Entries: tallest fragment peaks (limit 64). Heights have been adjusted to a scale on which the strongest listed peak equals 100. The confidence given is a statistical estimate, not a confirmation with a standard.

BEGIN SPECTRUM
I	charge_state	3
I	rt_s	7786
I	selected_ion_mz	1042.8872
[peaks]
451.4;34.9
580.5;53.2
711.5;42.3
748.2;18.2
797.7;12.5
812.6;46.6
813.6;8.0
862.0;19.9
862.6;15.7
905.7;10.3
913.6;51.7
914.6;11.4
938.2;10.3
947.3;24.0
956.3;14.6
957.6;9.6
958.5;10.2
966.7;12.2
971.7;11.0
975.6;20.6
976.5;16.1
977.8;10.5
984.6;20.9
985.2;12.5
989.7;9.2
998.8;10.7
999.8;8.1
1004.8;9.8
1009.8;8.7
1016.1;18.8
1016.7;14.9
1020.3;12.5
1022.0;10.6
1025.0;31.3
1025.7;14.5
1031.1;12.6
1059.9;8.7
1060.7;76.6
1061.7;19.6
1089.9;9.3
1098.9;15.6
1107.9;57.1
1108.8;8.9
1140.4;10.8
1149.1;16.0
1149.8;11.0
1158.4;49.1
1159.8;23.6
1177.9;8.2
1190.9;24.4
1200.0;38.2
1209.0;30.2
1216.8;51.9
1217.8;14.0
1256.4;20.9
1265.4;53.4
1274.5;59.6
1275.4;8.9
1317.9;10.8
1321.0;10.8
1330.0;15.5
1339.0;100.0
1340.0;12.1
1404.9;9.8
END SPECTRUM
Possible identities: {"IK[TMTpro]WGDAGAEYVVESTGVFTTMEK[TMTpro]": "98%"}
Modified residues: a TMTpro tag on K2 and a TMTpro tag on K23
Monoisotopic mass: 3125.6240 Da
Mass error: +5.0 ppm
Explained intensity: 70%
Bonds covered: 12 of 22
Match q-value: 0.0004
Protein: Glyceraldehyde-3-phosphate dehydrogenase (GAPDH, P04406)
Protein's organism: Homo sapiens
Ion assignments: 451.4 -> y1 | 580.5 -> y2 | 711.5 -> y3 | 812.6 -> y4 | 913.6 -> y5 | 1060.7 -> y6 | 1159.8 -> y7 | 1216.8 -> y8 | 1317.9 -> y9 | 1404.9 -> y10 | 748.2 -> b11^2 | 797.7 -> b12^2 | 862.0 -> b13^2 | 905.7 -> b14^2 | 956.3 -> b15^2 | 984.6 -> b16^2 | 1107.9 -> b18^2 | 1158.4 -> b19^2 | 1209.0 -> b20^2 | 1274.5 -> b21^2 | 1339.0 -> b22^2 | 947.3 -> b15-H2O^2 | 1098.9 -> b18-H2O^2 | 1200.0 -> b20-H2O^2 | 1265.4 -> b21-H2O^2 | 975.6 -> b6 or b16-H2O^2 | 813.6 -> y4+i | 914.6 -> y5+i | 1061.7 -> y6+i | 1217.8 -> y8+i

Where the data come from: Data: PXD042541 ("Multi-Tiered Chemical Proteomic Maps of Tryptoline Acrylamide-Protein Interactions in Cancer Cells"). Taxon: Homo sapiens. The sample: strain: Ramos; material: cells. Digested with trypsin. The technique used to fragment the peptides was CID. Fragments were measured at unit resolution, so match them within 0.5 m/z.